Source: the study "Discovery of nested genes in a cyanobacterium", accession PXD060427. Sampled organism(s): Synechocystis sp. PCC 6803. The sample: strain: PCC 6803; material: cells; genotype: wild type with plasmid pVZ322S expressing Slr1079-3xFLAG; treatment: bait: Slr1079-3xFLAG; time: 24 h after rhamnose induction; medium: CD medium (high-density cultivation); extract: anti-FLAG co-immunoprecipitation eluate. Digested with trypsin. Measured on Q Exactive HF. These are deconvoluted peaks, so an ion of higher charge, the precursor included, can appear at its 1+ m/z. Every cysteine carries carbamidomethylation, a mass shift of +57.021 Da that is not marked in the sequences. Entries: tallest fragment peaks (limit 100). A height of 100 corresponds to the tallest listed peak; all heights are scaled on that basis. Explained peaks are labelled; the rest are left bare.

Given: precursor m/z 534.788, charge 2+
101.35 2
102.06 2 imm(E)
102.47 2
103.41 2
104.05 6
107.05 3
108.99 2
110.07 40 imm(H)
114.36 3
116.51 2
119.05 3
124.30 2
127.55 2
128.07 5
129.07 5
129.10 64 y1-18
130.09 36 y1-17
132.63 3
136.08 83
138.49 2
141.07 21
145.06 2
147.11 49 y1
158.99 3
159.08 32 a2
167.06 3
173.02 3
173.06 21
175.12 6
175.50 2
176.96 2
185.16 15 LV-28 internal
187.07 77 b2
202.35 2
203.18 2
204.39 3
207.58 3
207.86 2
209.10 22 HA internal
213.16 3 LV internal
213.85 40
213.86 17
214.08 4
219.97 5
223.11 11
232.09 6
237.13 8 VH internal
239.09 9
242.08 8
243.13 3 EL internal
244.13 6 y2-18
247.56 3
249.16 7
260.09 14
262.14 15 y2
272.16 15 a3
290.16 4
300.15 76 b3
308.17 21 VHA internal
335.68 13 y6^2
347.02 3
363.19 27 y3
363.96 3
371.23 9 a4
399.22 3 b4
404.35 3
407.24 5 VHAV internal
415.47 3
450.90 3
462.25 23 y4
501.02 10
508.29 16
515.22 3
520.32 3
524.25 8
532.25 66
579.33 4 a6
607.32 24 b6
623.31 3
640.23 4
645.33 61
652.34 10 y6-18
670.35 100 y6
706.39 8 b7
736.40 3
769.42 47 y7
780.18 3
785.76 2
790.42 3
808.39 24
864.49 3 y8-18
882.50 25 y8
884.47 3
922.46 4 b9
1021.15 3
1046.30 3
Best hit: GELVHAVTDK (secure)
Monoisotopic mass: 1067.5611 Da | Matched intensity: 58% | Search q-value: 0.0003 | From protein: DNA-binding protein HU (hup, P73418) | Position in protein: 4-13